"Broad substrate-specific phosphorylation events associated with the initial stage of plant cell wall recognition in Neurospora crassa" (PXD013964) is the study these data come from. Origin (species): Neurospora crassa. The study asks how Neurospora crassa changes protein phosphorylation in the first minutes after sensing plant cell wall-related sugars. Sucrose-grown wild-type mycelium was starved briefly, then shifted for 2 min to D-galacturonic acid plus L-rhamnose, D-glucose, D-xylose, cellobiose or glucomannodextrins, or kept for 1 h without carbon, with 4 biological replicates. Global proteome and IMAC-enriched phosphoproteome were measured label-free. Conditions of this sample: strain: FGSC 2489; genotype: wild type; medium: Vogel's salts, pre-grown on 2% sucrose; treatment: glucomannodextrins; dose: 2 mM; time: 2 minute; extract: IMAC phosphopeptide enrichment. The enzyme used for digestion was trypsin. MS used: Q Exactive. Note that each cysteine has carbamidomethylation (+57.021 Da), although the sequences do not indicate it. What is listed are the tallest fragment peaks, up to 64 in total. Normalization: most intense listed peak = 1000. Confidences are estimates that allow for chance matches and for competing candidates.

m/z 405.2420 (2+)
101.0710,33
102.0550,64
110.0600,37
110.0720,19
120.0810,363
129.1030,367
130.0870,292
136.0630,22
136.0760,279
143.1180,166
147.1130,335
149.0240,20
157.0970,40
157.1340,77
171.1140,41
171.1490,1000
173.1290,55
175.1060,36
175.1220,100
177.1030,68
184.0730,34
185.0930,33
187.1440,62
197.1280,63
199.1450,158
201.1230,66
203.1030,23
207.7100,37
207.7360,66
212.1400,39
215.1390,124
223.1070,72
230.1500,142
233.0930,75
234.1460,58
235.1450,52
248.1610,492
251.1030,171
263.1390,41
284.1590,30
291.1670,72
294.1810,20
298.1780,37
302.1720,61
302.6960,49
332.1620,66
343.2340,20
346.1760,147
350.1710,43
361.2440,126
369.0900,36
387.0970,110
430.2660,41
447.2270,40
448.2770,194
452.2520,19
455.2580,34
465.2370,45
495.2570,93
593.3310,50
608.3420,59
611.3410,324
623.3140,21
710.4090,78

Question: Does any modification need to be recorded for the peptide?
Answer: No reportable modification.

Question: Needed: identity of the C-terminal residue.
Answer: It is lysine (K).

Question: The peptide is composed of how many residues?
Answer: The peptide has 7 residues.

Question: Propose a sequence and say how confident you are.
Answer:
- VVYSLTK - 0.99

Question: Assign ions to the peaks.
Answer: y1-H2O+ (129.1030) | y1-NH3+ (130.0870) | imm. Y (136.0760) | y1+ (147.1130) | a2+ (171.1490) | internal SL-CO (173.1290) | internal LT-CO (187.1440) | internal LT-H2O (197.1280) | b2+ (199.1450) | internal SL (201.1230) | internal LT (215.1390) | internal YS-CO (223.1070) | y2-H2O+ (230.1500) | internal YS-H2O (233.0930) | internal VY-CO (235.1450) | y2+ (248.1610) | internal YS (251.1030) | internal VY (263.1390) | internal SLT-H2O (284.1590) | internal SLT (302.1720) | internal VYS-H2O (332.1620) | y3-H2O+ (343.2340) | internal VYS (350.1710) | y3+ (361.2440) | y4-H2O+ (430.2660) | y4+ (448.2770) | internal YSLT (465.2370) | y5-H2O+ (593.3310) | y5+ (611.3410) | y6+ (710.4090)

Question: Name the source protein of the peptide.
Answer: 40S ribosomal protein S18 (NCU00475, Q7RXX0), residues 28 to 34.

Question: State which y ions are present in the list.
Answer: y1, y2, y3, y4, y5 and y6.